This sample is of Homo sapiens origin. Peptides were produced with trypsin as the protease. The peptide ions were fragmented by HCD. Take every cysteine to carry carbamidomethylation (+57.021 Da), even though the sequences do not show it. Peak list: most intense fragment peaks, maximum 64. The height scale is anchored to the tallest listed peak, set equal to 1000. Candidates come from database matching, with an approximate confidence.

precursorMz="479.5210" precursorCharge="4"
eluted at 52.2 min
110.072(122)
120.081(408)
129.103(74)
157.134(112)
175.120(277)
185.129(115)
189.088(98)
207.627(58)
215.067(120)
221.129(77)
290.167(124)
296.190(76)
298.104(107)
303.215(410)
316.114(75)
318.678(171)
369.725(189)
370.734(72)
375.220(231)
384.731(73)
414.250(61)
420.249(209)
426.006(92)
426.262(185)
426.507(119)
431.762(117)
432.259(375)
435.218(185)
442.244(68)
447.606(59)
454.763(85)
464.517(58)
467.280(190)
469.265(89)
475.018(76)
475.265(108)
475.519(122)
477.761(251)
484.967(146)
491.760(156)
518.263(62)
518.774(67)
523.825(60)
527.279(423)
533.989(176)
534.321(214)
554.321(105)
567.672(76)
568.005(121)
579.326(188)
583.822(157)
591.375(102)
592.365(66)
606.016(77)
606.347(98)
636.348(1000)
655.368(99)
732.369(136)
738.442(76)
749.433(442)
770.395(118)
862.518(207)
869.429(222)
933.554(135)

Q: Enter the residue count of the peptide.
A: Length: 16 residues.

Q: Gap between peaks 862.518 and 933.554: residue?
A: Between the peaks lies a gap of 71.036, matching alanine (A), for which the residue mass is 71.037.

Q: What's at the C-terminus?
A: Arginine, written R.

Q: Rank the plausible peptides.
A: [+42.0106]-GDTFIRHIALLGFEKR - very high

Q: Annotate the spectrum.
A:
* 110.072 = Imm-H
* 120.081 = Imm-F
* 157.134 = internal IA-CO
* 175.120 = y1
* 185.129 = internal IA
* 207.627 = y3-H2O 2+
* 215.067 = b2
* 290.167 = y4 2+
* 298.104 = b3-H2O
* 303.215 = y2
* 316.114 = b3
* 318.678 = y5 2+
* 375.220 = y6 2+
* 414.250 = y3-H2O
* 426.006 = y14 4+
* 431.762 = y7 2+
* 432.259 = y3
* 435.218 = b7 2+
* 454.763 = y15 4+
* 467.280 = y8 2+
* 475.018 = p-H2O 4+
* 475.265 = p-NH3 4+
* 475.519 = p-NH3 4+ isotope
* 484.967 = y12 3+
* 491.760 = b8 2+
* 523.825 = y9 2+
* 527.279 = b9 2+
* 533.989 = y13 3+
* 534.321 = y13 3+ isotope
* 554.321 = internal FIRH
* 567.672 = y14 3+
* 568.005 = y14 3+ isotope
* 579.326 = y4
* 583.822 = b10 2+
* 606.016 = y15 3+
* 606.347 = y15 3+ isotope
* 636.348 = y5
* 732.369 = b6
* 749.433 = y6
* 862.518 = y7
* 869.429 = b7
* 933.554 = y8